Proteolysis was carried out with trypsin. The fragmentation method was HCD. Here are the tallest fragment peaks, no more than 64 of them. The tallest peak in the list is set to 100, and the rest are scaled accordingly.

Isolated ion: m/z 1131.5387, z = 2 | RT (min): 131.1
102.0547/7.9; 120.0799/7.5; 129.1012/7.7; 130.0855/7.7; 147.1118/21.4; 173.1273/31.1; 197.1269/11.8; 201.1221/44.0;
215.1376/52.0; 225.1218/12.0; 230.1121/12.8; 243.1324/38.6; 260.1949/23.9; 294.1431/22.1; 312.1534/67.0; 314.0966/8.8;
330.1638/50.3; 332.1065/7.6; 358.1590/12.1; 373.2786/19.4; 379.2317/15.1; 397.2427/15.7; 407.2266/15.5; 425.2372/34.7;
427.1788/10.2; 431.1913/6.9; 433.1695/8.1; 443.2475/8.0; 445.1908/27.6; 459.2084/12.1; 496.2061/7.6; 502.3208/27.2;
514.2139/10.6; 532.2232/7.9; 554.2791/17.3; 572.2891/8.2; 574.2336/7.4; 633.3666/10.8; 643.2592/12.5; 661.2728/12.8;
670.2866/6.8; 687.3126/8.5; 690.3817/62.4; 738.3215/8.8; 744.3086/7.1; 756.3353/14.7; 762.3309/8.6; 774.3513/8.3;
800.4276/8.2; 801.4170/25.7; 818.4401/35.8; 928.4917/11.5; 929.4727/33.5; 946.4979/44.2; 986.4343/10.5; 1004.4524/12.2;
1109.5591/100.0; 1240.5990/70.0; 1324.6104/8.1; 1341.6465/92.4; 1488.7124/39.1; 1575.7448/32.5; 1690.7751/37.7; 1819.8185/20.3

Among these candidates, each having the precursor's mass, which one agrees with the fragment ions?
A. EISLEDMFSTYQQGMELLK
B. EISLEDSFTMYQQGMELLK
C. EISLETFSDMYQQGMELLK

(B)
Matched b and y ions by option: 17 for A, 21 for B and 16 for C.

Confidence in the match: 99%
Marked peaks:
102.0547  a1
120.0799  immonium F
129.1012  y1-H2O
130.0855  y1-NH3
147.1118  y1
173.1273  IS-CO internal
201.1221  IS internal
215.1376  a2
225.1218  b2-H2O
243.1324  b2
260.1949  y2
312.1534  b3-H2O
314.0966  EDS-H2O internal
330.1638  b3
332.1065  EDS internal
358.1590  LED internal
373.2786  y3
425.2372  b4-H2O
431.1913  GMEL internal
443.2475  b4
445.1908  SLED internal
502.3208  y4
554.2791  b5-H2O
572.2891  b5
633.3666  y5
687.3126  b6
690.3817  y6
756.3353  b7-H2O
774.3513  b7
800.4276  y7-H2O
801.4170  y7-NH3
818.4401  y7
928.4917  y8-H2O
929.4727  y8-NH3
946.4979  y8
1004.4524  b9-H2O
1109.5591  y9
1240.5990  y10
1324.6104  y11-NH3
1341.6465  y11
1488.7124  y12
1575.7448  y13
1690.7751  y14
1819.8185  y15